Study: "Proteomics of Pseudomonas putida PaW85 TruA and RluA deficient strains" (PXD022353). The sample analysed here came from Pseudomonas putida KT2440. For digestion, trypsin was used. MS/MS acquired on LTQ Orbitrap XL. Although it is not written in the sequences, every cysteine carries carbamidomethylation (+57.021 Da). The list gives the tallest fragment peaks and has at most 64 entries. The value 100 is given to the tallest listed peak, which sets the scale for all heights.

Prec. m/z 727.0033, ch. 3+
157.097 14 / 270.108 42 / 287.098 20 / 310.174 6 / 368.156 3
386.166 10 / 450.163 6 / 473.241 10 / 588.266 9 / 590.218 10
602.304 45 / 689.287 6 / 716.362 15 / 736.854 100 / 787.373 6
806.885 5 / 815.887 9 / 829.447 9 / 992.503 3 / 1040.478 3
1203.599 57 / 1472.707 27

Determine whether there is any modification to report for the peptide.
Negative.

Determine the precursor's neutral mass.
2177.988 Da, which is the difference m/z − 1.00728 multiplied by 3.

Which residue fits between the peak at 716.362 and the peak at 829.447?
They sit 113.085 apart, and that matches leucine or isoleucine (L/I) (residue mass 113.084).

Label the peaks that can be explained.
310.174 → y2
473.241 → y3
588.266 → y4
716.362 → y5
829.447 → y6
992.503 → y7
1203.599 → y9
602.304 → y9++
1472.707 → y12
736.854 → y12++
787.373 → y13++
815.887 → y14++
1040.478 → y19++
157.097 → b2
386.166 → b5
806.885 → y14-H2O++
368.156 → b5-H2O
689.287 → b8-H2O
270.108 → int PGD
287.098 → int GGGD

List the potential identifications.
VGGGDYGTPGDPNYIKDYYK
Match confidence: 0.99